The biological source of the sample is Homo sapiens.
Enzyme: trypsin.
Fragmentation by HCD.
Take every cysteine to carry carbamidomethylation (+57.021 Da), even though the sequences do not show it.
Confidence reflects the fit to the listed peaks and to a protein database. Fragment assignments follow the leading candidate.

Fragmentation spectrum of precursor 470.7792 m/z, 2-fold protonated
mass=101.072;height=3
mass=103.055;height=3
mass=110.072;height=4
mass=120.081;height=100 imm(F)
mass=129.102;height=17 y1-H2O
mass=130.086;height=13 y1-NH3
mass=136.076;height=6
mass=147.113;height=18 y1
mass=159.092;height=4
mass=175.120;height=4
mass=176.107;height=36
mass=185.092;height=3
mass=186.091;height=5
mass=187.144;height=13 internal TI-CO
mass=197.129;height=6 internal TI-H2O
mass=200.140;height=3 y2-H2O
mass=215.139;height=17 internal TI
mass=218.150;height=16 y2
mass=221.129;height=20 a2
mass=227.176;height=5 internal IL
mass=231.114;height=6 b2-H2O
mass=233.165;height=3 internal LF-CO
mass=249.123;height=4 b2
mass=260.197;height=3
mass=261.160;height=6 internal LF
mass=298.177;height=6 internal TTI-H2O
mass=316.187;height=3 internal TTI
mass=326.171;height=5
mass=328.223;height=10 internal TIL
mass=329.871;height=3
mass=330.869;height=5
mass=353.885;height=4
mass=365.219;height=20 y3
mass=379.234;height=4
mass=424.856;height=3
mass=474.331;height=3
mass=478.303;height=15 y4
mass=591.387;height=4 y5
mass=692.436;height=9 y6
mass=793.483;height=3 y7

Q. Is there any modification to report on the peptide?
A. No, none to report.

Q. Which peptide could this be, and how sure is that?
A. FTTILFAK
Estimated probability: 0.99

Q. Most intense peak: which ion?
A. The ion imm(F) gives the peak at m/z 120.081; it corresponds to the immonium ion of phenylalanine.

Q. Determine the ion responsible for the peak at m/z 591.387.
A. m/z 591.387 is labelled y5, which refers to the last 5 residues (ILFAK), charge 1+.